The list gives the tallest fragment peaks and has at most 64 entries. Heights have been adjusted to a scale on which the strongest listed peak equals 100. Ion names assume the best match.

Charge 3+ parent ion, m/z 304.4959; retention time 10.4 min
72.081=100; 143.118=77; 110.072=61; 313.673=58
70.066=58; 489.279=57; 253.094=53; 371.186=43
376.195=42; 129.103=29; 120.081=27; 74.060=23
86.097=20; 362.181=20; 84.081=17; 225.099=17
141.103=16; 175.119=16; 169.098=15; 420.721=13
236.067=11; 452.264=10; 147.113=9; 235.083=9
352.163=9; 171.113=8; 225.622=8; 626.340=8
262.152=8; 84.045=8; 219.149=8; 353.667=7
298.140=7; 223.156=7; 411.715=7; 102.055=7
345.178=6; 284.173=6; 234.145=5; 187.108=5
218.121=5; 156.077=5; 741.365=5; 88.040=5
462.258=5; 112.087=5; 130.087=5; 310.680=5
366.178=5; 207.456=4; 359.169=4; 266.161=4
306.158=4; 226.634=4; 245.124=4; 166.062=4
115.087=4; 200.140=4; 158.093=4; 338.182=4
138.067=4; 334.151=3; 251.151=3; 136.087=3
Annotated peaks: 175.119 = y1 +R; 262.152 = y2 +S; 376.195 = y3 +N; 489.279 = y4 +I; 626.340 = y5 +H; 313.673 = y5(2+); 741.365 = y6 +D; 371.186 = y6(2+); 420.721 = y7(2+) +V; 171.113 = b2 +AV; 158.093 = y1-NH3; 245.124 = y2-NH3; 359.169 = y3-NH3; 362.181 = y6-H2O(2+); 411.715 = y7-H2O(2+); 143.118 = a2; 223.156 = int HI-CO; 225.099 = int DH-CO; 251.151 = int HI; 253.094 = int DH; 352.163 = int VDH; 366.178 = int DHI; 72.081 = imm. V; 86.097 = imm. L/I; 88.040 = imm. D; 110.072 = imm. H; 112.087 = imm. R-NH3
Match: AVDHINSR (firm)
Modified residues: none; Elemental formula: C37H62N14O13; Calculated mass: 910.4621 Da; Precursor error: +4.2 ppm; Share of listed intensity explained: 65%; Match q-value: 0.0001; Neutral mass: 910.466 Da; Order not shown by the fragments: none

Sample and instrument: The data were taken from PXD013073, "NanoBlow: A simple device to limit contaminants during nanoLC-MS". The specimen is from Mus musculus. Recorded for this sample: material: brain tryptic digest; dose: 100 ng peptide injected. The peptides result from digestion with trypsin. The mass spectrometer used was Q Exactive, with HCD as the fragmentation method.